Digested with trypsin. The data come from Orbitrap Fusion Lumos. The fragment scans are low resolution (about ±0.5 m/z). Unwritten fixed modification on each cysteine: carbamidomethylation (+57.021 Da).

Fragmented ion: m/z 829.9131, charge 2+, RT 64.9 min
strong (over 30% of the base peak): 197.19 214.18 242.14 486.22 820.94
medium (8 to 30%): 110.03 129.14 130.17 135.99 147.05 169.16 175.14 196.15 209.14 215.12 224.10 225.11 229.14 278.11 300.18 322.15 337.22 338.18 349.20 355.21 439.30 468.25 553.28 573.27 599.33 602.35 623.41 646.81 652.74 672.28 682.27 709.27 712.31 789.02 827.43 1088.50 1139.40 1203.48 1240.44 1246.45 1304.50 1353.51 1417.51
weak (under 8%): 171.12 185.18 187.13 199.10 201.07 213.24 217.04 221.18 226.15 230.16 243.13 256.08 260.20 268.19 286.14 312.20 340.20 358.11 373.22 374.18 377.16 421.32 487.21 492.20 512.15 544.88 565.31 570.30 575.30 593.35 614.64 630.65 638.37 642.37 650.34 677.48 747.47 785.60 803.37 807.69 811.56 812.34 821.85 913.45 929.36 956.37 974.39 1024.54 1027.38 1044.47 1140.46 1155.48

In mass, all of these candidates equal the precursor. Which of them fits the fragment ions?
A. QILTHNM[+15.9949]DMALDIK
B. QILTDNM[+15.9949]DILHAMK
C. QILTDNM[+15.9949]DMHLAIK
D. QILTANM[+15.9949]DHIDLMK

(B)

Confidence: 99%
Assigned peaks:
immonium H: 110.03
y(1)-18: 129.14
y(1): 147.05
a(2): 214.18
b(2)-18: 224.10
b(2): 242.14
y(2)-18: 260.20
y(2): 278.11
b(3)-18: 337.22
y(3): 349.20
b(3): 355.21
b(4)-17: 439.30
y(4)-18: 468.25
y(4): 486.22
y(4)+i: 487.21
y(9)^2: 544.88
b(5)-18: 553.28
y(5): 599.33
y(10)^2: 602.35
y(11)^2: 652.74
y(12)^2: 709.27
y(6): 712.31
precursor-18^2: 820.94
y(7): 827.43
b(8)-18: 929.36
y(8)-18: 956.37
y(8): 974.39
y(9): 1088.50
b(10)-18: 1155.48
y(10): 1203.48
y(11): 1304.50
y(12): 1417.51